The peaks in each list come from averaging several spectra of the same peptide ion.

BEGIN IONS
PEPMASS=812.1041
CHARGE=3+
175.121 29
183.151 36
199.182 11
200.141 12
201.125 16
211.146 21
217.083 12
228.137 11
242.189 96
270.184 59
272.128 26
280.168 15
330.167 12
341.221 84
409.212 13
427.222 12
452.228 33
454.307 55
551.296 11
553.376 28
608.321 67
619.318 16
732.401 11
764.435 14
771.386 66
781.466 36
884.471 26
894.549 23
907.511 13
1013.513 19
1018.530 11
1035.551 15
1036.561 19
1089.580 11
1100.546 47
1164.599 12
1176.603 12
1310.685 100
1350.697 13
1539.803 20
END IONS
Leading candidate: [+58.0055]-VIALVNNLGATPLSELYGVYNR
Confidence: strong, 90%
Competing matches: nothing close
Mods: carboxymethylation on the N-terminus; Elemental formula: C110H176N28O34; Source protein: PEP-dependent dihydroxyacetone kinase, dihydroxyacetone-binding subunit DhaK (dhaK, P76015); Location: 278-299; Taxon: Escherichia coli; Stretches of unproven order: V1-L8, G9-T11, P12-L13, Y20-N21
Annotation: y11 1310.685 | y5 608.321 | y6 771.386 | y9 1100.546 | y3 452.228 | y1 175.121 | y7 884.471 | y14 1539.803 | y8 1013.513 | b7-H2O 764.435 | int. PLSE 427.222 | int. LSE 330.167 | y4 551.296

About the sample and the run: Origin (species): Escherichia coli. Fragment ions were generated by HCD.